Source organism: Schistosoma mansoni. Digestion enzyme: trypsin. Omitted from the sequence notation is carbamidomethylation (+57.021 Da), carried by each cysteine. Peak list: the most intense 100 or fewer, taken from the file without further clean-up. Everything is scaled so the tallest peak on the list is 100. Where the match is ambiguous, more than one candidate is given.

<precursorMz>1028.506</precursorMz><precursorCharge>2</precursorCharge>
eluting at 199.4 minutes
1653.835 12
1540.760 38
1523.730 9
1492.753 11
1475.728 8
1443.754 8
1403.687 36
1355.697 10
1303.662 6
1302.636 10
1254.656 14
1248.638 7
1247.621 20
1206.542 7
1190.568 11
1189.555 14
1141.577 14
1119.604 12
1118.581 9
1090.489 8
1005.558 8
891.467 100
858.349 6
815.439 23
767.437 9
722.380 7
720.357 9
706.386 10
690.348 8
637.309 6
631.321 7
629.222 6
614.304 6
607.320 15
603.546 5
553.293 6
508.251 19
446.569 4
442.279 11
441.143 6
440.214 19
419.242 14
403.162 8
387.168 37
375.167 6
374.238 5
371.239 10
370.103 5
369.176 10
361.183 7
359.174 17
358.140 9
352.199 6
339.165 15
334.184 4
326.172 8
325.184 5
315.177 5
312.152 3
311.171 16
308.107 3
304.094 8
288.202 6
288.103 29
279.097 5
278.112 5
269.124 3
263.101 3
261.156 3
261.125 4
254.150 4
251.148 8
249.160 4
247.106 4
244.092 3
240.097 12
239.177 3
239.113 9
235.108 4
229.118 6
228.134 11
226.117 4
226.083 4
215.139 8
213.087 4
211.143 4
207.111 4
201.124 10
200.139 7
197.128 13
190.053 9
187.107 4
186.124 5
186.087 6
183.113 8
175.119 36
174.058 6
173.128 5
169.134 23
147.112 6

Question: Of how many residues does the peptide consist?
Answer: It contains 17 residues.

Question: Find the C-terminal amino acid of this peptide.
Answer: R, that is, arginine.

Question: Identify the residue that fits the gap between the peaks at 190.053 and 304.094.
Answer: Gap of 114.041 observed, consistent with residue mass 114.043 for asparagine (N).

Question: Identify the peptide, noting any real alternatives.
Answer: (+42.01)-M(+15.99)NVLHTIVCDIAPDMLR, probability 0.99

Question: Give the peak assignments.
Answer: 175.119: y1 | 190.053: b1 | 240.097: b2-CH4SO | 288.202: y2 | 304.094: b2 | 339.165: b3-CH4SO | 375.167: a3 | 403.162: b3 | 419.242: y3 | 614.304: y5-NH3 | 631.321: y5 | 690.348: b6-CH4SO | 815.439: y7 | 1090.489: y9 | 1189.555: y10 | 1190.568: y10 isotope | 1302.636: y11 | 1403.687: y12 | 1523.730: y13-NH3 | 1540.760: y13 | 1653.835: y14